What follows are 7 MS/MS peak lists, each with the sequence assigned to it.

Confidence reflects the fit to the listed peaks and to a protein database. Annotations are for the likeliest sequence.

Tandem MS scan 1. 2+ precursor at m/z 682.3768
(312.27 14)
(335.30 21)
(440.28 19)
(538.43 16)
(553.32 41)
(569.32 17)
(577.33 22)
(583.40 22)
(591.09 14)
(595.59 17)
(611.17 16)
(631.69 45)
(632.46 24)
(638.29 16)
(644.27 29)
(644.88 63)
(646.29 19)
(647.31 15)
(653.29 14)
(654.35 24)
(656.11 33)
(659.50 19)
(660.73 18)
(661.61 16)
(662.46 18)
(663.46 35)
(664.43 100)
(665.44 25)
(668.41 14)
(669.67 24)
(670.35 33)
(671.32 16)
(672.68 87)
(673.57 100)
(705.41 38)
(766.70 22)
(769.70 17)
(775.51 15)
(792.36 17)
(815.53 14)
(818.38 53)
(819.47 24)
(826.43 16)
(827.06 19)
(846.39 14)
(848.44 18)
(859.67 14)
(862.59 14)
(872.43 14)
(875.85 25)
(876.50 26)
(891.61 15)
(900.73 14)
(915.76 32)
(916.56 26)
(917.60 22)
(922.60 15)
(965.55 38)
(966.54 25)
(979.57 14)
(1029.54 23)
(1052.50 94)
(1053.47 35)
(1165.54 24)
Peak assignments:
673.57: precursor-H2O 2+
1052.50: y9
818.38: y7
631.69: y11 2+
965.55: y8
705.41: y6
1053.47: y9 13C
966.54: y8 13C
819.47: y7 13C
1165.54: y10
1029.54: b9
577.33: y5
583.40: y10 2+
335.30: y3
659.50: b6
312.27: b3
Sequence: TPISFLQEISTK (confidence 99%)
Modified residues: none | Chemical formula: C62H102N14O20

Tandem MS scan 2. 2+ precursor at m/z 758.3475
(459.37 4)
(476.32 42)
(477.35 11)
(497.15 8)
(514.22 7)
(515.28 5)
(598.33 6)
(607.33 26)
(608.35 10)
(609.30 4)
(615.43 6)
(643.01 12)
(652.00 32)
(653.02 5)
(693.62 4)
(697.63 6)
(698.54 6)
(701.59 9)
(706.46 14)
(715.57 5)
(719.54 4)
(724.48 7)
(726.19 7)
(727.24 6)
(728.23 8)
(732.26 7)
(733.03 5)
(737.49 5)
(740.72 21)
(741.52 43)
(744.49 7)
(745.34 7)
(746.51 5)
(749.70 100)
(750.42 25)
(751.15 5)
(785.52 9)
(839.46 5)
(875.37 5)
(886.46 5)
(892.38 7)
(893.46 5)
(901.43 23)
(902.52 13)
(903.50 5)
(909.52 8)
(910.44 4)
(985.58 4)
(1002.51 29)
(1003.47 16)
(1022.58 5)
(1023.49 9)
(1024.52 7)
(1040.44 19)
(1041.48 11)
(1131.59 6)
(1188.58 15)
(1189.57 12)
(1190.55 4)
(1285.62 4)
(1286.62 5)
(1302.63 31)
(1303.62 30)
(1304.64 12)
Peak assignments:
749.70: precursor-H2O 2+
476.32: y4
652.00: y11 2+
1302.63: y11
1303.62: y11 13C
1002.51: y8
607.33: y5
901.43: y7
1040.44: b9
1003.47: y8 13C
1188.58: y10
902.52: y7 13C
643.01: y11-H2O 2+
1189.57: y10 13C
1041.48: b9 13C
477.35: y4 13C
608.35: y5 13C
701.59: y12 2+
1023.49: b9-NH3
497.15: b5-NH3
909.52: b8
514.22: b5
1024.52: b9-NH3 13C
892.38: b8-NH3
1131.59: y9
598.33: b6-NH3
615.43: b6
1022.58: b9-H2O
910.44: b8 13C
985.58: y8-NH3
1285.62: y11-NH3
Sequence: NVNGETFFMSQNK (confidence 99%)
Modified residues: none | Chemical formula: C65H98N18O22S

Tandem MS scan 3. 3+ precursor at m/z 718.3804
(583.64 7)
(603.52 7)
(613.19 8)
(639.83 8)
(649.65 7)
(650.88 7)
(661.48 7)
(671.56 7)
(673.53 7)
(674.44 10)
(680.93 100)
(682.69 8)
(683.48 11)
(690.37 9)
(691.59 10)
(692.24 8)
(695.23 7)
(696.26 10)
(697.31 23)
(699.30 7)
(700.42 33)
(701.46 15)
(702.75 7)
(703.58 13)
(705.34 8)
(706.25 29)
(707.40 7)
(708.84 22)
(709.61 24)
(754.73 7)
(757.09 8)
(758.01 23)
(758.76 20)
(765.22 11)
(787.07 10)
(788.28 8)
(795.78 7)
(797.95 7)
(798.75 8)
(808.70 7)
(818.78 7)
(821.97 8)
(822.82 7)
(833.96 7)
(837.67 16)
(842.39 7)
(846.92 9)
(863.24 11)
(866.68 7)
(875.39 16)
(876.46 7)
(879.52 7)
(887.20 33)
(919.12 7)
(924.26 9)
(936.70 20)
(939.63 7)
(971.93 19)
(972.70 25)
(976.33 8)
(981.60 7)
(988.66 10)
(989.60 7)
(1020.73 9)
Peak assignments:
680.93: y19 3+
887.20: y16 2+
936.70: y17 2+
971.93: y18 2+
875.39: y7
837.67: y15 2+
988.66: y8
1020.73: y19 2+
876.46: y7 13C
989.60: y8 13C
981.60: b10
Sequence: IPAVVEGLMAALLFEEHADK (confidence 90%)
Modified residues: none | Chemical formula: C98H157N23O29S

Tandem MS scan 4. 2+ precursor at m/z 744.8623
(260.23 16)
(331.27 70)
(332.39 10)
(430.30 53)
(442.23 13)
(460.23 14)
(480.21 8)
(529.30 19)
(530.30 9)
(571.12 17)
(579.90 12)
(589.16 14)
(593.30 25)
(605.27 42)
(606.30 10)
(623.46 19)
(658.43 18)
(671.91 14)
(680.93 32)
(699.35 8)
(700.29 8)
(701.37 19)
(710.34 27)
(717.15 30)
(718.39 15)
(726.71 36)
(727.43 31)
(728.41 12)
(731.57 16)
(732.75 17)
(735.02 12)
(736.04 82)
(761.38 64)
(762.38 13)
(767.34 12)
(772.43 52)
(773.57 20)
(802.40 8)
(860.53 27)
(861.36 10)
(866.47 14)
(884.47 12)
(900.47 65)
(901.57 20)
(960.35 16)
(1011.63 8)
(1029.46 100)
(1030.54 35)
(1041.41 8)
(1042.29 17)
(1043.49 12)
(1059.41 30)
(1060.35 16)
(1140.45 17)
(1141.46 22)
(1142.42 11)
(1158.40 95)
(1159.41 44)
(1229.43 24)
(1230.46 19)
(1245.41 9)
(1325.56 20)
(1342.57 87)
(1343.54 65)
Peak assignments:
1029.46: y9
1158.40: y10 or b11
1342.57: b13
736.04: precursor-H2O 2+
331.27: y3
1343.54: b13 13C
900.47: y8
430.30: y4
772.43: y7
1030.54: y9 13C
680.93: y12 2+
717.15: b7
1059.41: b10
1229.43: b12
1141.46: b11-NH3 or y10-NH3
1325.56: b13-NH3
901.57: y8 13C
773.57: y7 13C
623.46: y11 2+
529.30: y5
1230.46: b12 13C
658.43: y6
571.12: b6-H2O
1140.45: b11-H2O
1042.29: b10-NH3
260.23: y2
960.35: b9
1060.35: b10 13C
460.23: b5
589.16: b6
1043.49: b10-NH3 13C
579.90: y10 2+
1245.41: y11
530.30: y5 13C
1041.41: b10-H2O
699.35: b7-H2O
Sequence: GADSEEQNEVVAIK (confidence 99%)
Modified residues: none | Chemical formula: C61H101N17O26

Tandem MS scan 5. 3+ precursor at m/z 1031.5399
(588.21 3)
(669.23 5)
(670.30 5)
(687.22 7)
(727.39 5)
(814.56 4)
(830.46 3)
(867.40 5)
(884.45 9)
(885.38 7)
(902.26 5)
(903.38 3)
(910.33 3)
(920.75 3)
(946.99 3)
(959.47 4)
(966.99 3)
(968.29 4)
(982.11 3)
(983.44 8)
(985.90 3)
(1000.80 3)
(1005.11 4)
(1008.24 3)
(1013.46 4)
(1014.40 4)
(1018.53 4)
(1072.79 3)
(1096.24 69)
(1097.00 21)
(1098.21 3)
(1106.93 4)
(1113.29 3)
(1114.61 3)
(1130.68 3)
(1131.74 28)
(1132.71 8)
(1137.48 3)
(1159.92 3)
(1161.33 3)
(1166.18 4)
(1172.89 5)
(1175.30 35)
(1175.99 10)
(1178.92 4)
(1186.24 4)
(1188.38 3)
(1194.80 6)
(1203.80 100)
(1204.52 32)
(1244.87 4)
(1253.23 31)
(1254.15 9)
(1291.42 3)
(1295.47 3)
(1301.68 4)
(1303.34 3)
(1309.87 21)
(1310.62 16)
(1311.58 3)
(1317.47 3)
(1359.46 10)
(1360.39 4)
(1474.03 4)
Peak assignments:
1203.80: y23 2+
1096.24: y20 2+
1175.30: y22 2+
1253.23: y24 2+
1131.74: y21 2+
1309.87: y25 2+
1359.46: y26 2+
884.45: b9-H2O
687.22: b6
727.39: b7-NH3
1301.68: y12
588.21: b5
830.46: y8
Sequence: NTC[+57.0215]VLVGSAPQFPHGIIDDIQAISELGLK (confidence 90%)
Modified residues: carbamidomethylation on C3 | Chemical formula: C137H222N36O43S

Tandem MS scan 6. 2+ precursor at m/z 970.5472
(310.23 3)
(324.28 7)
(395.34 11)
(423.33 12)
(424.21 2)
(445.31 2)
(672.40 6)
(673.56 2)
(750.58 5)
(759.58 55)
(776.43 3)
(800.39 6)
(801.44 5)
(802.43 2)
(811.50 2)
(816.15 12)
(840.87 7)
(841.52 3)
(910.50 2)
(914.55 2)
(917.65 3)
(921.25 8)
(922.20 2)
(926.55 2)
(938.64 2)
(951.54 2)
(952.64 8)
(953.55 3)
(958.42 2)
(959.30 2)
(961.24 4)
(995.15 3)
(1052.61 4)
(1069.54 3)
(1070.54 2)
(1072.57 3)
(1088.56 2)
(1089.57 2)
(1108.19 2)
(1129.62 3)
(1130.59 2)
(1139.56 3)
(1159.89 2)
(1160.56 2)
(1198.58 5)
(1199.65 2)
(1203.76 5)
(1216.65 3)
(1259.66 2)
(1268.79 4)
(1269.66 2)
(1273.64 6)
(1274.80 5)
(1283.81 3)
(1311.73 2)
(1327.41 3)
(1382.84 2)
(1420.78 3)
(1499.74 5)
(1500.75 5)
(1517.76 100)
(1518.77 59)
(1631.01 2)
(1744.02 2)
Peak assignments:
1517.76: y16
1518.77: y16 13C
759.58: y16 2+
423.33: b4
816.15: y17 2+
395.34: a4
921.25: y19 2+
1273.64: y14
672.40: y7
1274.80: y14 13C
1500.75: y16-NH3
1198.58: y13-H2O
801.44: y8
1499.74: y16-H2O
1268.79: b13
1129.62: y12
310.23: b3
1420.78: y15
1216.65: y13
1139.56: b12
1072.57: y11
1130.59: y12 13C
1744.02: y18
1382.84: b15
445.31: y4
673.56: y7 13C
1269.66: b13 13C
914.55: y9
1631.01: y17
424.21: b4 13C
811.50: b8
951.54: b10-H2O
802.43: y8 13C
Sequence: VPLIPFGSGTGLEGGINAIK (confidence 99%)
Modified residues: none | Chemical formula: C89H146N22O26

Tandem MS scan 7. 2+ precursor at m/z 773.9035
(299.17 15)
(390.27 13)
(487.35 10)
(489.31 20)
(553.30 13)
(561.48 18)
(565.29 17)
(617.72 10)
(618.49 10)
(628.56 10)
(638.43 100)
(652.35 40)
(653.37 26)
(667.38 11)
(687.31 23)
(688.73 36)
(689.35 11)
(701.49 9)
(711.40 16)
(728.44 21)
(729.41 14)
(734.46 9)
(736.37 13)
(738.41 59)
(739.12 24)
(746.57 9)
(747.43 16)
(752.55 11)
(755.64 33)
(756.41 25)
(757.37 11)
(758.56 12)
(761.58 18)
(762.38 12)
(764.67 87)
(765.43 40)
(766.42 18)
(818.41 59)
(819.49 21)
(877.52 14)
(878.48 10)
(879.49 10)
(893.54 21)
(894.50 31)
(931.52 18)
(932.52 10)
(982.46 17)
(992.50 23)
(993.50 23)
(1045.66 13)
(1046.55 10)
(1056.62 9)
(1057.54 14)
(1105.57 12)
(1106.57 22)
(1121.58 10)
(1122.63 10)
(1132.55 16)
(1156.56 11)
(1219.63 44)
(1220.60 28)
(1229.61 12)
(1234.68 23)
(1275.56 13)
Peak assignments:
764.67: precursor-H2O 2+
818.41: y8
1219.63: y12
1220.60: y12 13C
687.31: y7
819.49: y8 13C
931.52: y9
1132.55: y11
299.17: y3-H2O or a2
1045.66: y10
1229.61: b11
1046.55: y10 13C
487.35: y5
932.52: y9 13C
Sequence: YYSSNIMSLAVLGK at M+1 (confidence 90%)
Modified residues: none | Chemical formula: C70H112N16O21S

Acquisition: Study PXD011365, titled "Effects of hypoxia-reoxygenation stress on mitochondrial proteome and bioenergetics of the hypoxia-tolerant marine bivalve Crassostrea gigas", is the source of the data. The sample was obtained from Magallana gigas. For digestion, trypsin was used. Fragment masses are of low resolution, good to about 0.5 m/z.